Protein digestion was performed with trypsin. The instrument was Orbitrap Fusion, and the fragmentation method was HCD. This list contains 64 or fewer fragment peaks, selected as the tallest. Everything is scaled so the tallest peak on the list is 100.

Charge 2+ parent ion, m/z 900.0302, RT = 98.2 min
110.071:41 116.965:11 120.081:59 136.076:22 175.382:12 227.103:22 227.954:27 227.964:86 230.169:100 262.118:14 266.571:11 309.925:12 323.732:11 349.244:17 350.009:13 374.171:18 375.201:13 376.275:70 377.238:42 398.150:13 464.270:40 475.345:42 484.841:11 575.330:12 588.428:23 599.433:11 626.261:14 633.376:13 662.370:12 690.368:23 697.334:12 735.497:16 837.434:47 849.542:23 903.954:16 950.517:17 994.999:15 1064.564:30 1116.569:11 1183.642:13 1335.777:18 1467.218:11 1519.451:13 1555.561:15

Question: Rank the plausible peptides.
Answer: (tmt)-FSPEFINFLVK(tmt), 99%

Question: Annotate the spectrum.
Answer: 376.275 is y1, 475.345 is y2, 588.428 is y3, 735.497 is y4, 849.542 is y5, 1335.777 is y9, 377.238 is b1, 464.270 is b2, 690.368 is b4, 837.434 is b5, 950.517 is b6, 1064.564 is b7, 349.244 is a1, 662.370 is a4, 227.103 is int PE, 262.118 is int NF, 374.171 is int PEF, 375.201 is int FIN, 120.081 is Imm-F, 230.169 is whole tag

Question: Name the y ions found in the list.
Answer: y1, y2, y3, y4, y5 and y9.

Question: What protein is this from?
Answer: GH27120p (Pef, Q7K2L7), residues 133 to 143.